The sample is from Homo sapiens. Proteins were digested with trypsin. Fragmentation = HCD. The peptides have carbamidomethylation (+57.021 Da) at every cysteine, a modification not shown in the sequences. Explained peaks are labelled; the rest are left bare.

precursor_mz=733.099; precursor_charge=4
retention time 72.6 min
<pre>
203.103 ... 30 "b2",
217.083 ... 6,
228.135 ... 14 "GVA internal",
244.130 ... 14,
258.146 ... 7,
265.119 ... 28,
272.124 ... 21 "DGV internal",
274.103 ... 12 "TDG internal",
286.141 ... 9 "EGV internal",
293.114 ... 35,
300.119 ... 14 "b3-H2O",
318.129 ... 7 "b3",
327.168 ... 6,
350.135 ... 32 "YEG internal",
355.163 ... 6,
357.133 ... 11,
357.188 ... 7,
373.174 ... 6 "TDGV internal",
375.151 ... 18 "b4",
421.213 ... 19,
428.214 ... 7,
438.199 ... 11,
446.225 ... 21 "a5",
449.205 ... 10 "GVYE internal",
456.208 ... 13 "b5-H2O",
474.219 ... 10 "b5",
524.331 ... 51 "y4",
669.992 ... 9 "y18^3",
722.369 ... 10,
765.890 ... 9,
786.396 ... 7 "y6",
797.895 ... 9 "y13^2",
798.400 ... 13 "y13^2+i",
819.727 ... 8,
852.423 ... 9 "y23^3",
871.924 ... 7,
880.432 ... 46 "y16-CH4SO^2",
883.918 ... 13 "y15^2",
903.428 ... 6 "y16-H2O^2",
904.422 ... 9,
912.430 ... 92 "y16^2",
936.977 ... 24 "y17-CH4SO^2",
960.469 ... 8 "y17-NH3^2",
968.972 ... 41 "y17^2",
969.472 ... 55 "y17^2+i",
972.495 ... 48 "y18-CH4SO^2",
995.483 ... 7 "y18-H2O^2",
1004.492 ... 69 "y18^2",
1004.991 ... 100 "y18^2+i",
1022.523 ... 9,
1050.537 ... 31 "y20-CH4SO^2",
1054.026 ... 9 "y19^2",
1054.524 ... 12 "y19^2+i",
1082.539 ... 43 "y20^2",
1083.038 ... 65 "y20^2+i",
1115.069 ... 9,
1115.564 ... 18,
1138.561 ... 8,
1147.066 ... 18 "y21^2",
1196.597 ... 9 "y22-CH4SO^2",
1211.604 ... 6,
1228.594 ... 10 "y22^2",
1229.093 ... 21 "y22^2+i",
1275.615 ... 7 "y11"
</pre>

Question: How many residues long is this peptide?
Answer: 27 residues.

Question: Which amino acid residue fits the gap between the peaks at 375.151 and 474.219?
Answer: The peaks are 99.068 apart, matching valine (V) with residue mass 99.068.

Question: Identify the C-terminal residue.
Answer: R, arginine.

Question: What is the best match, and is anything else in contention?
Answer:
* TTDGVYEGVAIGGDRYPGSTFM[+15.9949]DHVLR (99%)

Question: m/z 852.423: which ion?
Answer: That's y23^3 at m/z 852.423, in other words the last 23 residues (VYEGVAIGGDRYPGSTFMDHVLR), charge 3+.

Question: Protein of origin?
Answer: ATP-citrate synthase (ACLY, P53396), residues 677 to 703.

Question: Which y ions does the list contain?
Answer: y4, y6, y11, y13, y15, y16, y17, y18, y19, y20, y21, y22 and y23.

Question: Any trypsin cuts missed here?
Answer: Missed sites: 1, after R15.